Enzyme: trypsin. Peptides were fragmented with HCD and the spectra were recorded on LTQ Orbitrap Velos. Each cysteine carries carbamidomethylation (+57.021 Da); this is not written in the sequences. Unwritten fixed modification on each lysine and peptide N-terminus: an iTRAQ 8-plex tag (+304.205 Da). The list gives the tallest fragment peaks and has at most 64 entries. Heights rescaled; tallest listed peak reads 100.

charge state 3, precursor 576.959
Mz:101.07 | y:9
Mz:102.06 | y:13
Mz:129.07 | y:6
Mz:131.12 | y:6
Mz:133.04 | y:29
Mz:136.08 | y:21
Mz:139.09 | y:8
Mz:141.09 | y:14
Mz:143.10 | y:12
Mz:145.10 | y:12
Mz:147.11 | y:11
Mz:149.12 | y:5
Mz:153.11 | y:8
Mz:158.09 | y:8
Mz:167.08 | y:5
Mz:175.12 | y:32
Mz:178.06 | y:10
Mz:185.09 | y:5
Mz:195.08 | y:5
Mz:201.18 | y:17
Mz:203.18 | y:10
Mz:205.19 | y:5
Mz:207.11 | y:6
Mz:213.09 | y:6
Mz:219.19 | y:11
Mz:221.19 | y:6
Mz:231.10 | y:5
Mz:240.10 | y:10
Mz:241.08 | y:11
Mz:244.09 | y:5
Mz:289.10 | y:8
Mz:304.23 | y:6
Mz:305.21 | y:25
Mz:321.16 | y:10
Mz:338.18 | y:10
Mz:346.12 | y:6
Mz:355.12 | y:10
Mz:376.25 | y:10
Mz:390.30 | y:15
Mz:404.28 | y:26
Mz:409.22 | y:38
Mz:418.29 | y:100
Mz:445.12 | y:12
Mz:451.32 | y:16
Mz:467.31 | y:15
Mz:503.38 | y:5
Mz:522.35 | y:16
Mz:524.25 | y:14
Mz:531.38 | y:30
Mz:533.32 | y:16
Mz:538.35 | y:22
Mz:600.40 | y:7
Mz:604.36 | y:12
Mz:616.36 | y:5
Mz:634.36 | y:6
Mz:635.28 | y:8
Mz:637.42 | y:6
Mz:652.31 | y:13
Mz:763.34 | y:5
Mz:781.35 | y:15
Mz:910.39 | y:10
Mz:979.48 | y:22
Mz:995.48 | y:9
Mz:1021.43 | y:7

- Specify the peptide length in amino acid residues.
  The peptide is 11 residues long.

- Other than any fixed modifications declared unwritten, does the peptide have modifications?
  None to report.

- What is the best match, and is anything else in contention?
  ILCQEEQDAYR
Confidence in the match: fairly confident

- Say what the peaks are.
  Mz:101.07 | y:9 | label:Q immonium
Mz:102.06 | y:13 | label:E immonium
Mz:129.07 | y:6 | label:?
Mz:131.12 | y:6 | label:?
Mz:133.04 | y:29 | label:C(cam) immonium
Mz:136.08 | y:21 | label:Y immonium
Mz:139.09 | y:8 | label:?
Mz:141.09 | y:14 | label:?
Mz:143.10 | y:12 | label:?
Mz:145.10 | y:12 | label:?
Mz:147.11 | y:11 | label:?
Mz:149.12 | y:5 | label:?
Mz:153.11 | y:8 | label:?
Mz:158.09 | y:8 | label:y(1)-NH3
Mz:167.08 | y:5 | label:?
Mz:175.12 | y:32 | label:y(1)
Mz:178.06 | y:10 | label:?
Mz:185.09 | y:5 | label:?
Mz:195.08 | y:5 | label:?
Mz:201.18 | y:17 | label:?
Mz:203.18 | y:10 | label:?
Mz:205.19 | y:5 | label:?
Mz:207.11 | y:6 | label:?
Mz:213.09 | y:6 | label:?
Mz:219.19 | y:11 | label:?
Mz:221.19 | y:6 | label:?
Mz:231.10 | y:5 | label:?
Mz:240.10 | y:10 | label:?
Mz:241.08 | y:11 | label:?
Mz:244.09 | y:5 | label:QD internal
Mz:289.10 | y:8 | label:CQ internal
Mz:304.23 | y:6 | label:?
Mz:305.21 | y:25 | label:cleaved tag
Mz:321.16 | y:10 | label:y(2)-NH3
Mz:338.18 | y:10 | label:y(2)
Mz:346.12 | y:6 | label:?
Mz:355.12 | y:10 | label:?
Mz:376.25 | y:10 | label:?
Mz:390.30 | y:15 | label:a(1)
Mz:404.28 | y:26 | label:?
Mz:409.22 | y:38 | label:y(3)
Mz:418.29 | y:100 | label:b(1)
Mz:445.12 | y:12 | label:?
Mz:451.32 | y:16 | label:?
Mz:467.31 | y:15 | label:?
Mz:503.38 | y:5 | label:a(2)
Mz:522.35 | y:16 | label:?
Mz:524.25 | y:14 | label:y(4)
Mz:531.38 | y:30 | label:b(2)
Mz:533.32 | y:16 | label:?
Mz:538.35 | y:22 | label:?
Mz:600.40 | y:7 | label:?
Mz:604.36 | y:12 | label:?
Mz:616.36 | y:5 | label:?
Mz:634.36 | y:6 | label:?
Mz:635.28 | y:8 | label:y(5)-NH3
Mz:637.42 | y:6 | label:?
Mz:652.31 | y:13 | label:y(5)
Mz:763.34 | y:5 | label:y(6)-H2O
Mz:781.35 | y:15 | label:y(6)
Mz:910.39 | y:10 | label:y(7)
Mz:979.48 | y:22 | label:?
Mz:995.48 | y:9 | label:?
Mz:1021.43 | y:7 | label:y(8)-NH3